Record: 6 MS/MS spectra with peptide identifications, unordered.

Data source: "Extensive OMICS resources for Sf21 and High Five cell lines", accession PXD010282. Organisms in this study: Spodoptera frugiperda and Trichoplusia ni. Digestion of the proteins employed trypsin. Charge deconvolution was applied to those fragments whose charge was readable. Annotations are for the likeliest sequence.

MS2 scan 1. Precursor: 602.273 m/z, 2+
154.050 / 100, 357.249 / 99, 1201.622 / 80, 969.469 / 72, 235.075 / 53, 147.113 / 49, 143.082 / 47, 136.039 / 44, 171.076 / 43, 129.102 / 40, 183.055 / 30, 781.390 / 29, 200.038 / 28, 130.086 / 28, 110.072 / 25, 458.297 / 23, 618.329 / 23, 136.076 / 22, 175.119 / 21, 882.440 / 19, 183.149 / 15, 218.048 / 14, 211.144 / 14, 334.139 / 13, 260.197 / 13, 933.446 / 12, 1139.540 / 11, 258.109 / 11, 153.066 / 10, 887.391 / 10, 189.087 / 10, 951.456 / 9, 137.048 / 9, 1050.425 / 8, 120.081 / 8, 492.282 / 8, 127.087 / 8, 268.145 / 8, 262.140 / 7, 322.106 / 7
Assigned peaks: 147.113 y1; 260.197 y2; 357.249 y3; 458.297 y4; 618.329 y5; 781.390 y6; 882.440 y7; 969.469 y8; 235.075 b2; 322.106 b3; 129.102 y1-H2O; 130.086 y1-NH3; 951.456 y8-H2O; 171.076 b2-CH4SO; 258.109 b3-CH4SO; 183.149 int(PL-CO); 189.087 int(ST); 211.144 int(PL); 136.076 Y immonium
Potential peptides: {"SM(ox)STYC(cam)TPLK": "very strong, 99%"}
Mods: oxidation on M2 and carbamidomethylation on C6 | Order not shown by the fragments: S1-M2

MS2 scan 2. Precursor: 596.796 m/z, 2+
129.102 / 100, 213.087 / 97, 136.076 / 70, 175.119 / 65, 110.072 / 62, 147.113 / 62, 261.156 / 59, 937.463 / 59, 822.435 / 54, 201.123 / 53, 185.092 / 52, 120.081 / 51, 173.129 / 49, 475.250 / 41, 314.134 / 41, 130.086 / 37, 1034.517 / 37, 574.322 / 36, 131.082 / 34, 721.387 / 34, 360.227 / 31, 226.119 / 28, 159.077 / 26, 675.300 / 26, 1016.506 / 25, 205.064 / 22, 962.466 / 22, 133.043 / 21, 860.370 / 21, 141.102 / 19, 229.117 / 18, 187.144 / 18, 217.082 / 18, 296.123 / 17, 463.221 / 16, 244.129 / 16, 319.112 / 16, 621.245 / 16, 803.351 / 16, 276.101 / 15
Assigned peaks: 147.113 y1; 261.156 y2; 360.227 y3; 475.250 y4; 574.322 y5; 721.387 y6; 822.435 y7; 937.463 y8; 1034.517 y9; 159.077 b2; 129.102 y1-H2O; 130.086 y1-NH3; 244.129 y2-NH3; 1016.506 y9-H2O; 131.082 a2; 185.092 int(SP); 213.087 int(PD); 217.082 int(DT); 296.123 int(PDT-H2O); 314.134 int(PDT); 463.221 int(DTFV); 675.300 int(PDTFVD); 120.081 F immonium
Potential peptides: {"ASPDTFVDVNK": "very strong, 99%"}
Mods: none | Order not shown by the fragments: A1-S2

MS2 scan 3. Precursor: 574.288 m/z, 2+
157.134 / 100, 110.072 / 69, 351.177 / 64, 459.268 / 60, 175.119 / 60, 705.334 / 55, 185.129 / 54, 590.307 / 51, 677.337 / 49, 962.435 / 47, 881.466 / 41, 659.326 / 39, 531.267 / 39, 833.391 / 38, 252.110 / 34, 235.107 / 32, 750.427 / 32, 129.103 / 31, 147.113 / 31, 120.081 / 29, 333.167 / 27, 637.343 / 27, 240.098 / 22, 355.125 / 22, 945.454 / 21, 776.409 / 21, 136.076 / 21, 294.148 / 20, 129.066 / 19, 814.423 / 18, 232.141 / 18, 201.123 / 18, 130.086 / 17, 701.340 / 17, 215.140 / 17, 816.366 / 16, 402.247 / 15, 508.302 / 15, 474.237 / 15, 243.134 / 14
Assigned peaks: 175.119 y1; 232.141 y2; 402.247 y4; 459.268 y5; 590.307 y6; 705.334 y7; 833.391 y8; 962.435 y9; 185.129 b2; 816.366 y8-NH3; 157.134 a2
Potential peptides: {"ALEQDMGGLGR with an M+1 precursor": "strong, 90%"}
Mods: none | Order not shown by the fragments: A1-L2, G8-L9

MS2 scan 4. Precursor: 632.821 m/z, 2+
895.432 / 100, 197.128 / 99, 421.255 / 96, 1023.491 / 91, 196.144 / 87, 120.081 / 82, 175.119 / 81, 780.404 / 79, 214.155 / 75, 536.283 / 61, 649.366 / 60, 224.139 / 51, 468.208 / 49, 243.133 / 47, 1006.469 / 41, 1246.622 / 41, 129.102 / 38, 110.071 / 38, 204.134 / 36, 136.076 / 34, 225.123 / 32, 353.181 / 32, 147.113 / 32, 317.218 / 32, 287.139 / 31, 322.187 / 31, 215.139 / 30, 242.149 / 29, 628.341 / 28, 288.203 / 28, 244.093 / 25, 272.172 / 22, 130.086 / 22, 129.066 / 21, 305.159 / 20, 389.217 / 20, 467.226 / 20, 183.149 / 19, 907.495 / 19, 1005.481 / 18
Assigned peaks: 175.119 y1; 322.187 y2; 421.255 y3; 536.283 y4; 649.366 y5; 780.404 y6; 895.432 y7; 1023.491 y8; 242.149 b2; 305.159 y2-NH3; 1005.481 y8-H2O; 1006.469 y8-NH3; 224.139 b2-H2O; 225.123 b2-NH3; 353.181 b3-NH3; 467.226 b4-H2O; 468.208 b4-NH3; 214.155 a2; 244.093 int(QD); 120.081 F immonium
Potential peptides: {"QLQDMLDVFR": "very strong, 99%"}
Mods: none | Order not shown by the fragments: Q1-L2

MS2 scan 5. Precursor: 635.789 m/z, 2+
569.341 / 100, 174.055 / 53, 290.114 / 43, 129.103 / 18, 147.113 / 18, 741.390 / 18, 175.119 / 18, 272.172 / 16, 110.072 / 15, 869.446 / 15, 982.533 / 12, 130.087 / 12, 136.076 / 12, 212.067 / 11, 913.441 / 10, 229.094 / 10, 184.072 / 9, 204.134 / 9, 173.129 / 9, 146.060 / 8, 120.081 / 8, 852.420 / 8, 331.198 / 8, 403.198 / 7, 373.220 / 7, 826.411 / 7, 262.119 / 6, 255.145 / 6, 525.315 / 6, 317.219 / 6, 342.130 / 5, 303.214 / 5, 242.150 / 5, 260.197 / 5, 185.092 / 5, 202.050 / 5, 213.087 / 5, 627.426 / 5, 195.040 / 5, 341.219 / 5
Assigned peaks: 147.113 y1; 260.197 y2; 826.411 y6; 913.441 y7; 229.094 b2; 129.103 y1-H2O; 130.087 y1-NH3; 212.067 b2-NH3; 136.076 Y immonium
Potential peptides: {"NNESAW(diox)NYLK": "strong, 85%"}
Mods: dioxidation on W6 | Order not shown by the fragments: A5-Y8

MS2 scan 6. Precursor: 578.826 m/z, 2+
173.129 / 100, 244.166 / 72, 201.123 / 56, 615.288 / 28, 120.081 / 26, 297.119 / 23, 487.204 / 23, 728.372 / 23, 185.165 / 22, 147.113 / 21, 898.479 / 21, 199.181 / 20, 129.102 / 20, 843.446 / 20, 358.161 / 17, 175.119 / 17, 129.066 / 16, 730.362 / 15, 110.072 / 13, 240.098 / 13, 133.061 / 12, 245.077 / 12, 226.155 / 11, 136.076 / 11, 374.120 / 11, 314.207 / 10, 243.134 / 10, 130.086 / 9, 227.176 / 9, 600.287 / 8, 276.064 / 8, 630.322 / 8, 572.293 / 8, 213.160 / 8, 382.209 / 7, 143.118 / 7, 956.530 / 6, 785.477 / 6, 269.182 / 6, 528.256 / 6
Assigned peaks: 147.113 y1; 244.166 y2; 730.362 y6; 843.446 y7; 956.530 y8; 201.123 b2; 314.207 b3; 129.102 y1-H2O; 130.086 y1-NH3; 226.155 y2-H2O; 173.129 a2; 199.181 int(LI-CO); 227.176 int(LI); 243.134 int(LE); 245.077 int(ED); 358.161 int(LED); 374.120 int(EDE); 487.204 int(LEDE)
Potential peptides: {"SLILEDEIPK": "very strong, 99%"}
Mods: none | Order not shown by the fragments: S1-L2, E5-I8